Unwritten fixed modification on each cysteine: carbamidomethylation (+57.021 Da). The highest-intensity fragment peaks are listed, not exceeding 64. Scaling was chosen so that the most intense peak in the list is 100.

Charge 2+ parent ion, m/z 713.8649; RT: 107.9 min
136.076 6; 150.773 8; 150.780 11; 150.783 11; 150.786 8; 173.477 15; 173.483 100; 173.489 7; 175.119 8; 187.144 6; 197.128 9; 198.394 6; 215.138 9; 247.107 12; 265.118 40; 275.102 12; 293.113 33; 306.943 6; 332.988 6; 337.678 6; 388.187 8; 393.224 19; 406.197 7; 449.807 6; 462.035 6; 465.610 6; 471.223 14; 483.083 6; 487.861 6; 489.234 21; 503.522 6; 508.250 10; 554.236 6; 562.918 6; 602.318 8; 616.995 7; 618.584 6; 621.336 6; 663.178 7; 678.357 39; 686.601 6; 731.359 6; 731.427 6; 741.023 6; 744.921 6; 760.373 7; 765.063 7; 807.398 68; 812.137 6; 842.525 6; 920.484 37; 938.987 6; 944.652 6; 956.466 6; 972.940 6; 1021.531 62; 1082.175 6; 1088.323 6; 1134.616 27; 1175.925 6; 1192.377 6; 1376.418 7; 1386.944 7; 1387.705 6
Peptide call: EYLTIEGLDAFR - 99%
Modifications: none
Formula: C65H99N15O21
Error: +0.9 ppm
Matched intensity: 53%
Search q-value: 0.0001
Observed mass: 1425.715 Da
Order not shown by the fragments: E1-Y2, A10-F11
Peaks accounted for:
136.076: Imm-Y
175.119: y1
187.144: internal LT-CO
197.128: internal LT-H2O
215.138: internal LT
265.118: a2
275.102: b2-H2O
293.113: b2
388.187: b3-H2O
393.224: y3
406.197: b3
489.234: b4-H2O
508.250: y4
602.318: b5-H2O
621.336: y5
678.357: y6
731.359: b6-H2O
807.398: y7
920.484: y8
1021.531: y9
1134.616: y10

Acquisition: This one is from Chlamydomonas reinhardtii. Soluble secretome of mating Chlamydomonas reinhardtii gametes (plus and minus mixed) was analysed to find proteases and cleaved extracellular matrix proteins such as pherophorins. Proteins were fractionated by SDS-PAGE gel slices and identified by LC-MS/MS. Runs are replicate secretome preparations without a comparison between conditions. Conditions of this sample: material: soluble secretome of mating gametes; extract: SDS-PAGE gel slice, tryptic digest. Digestion enzyme: trypsin. Which instrument and fragmentation? Orbitrap Fusion and HCD.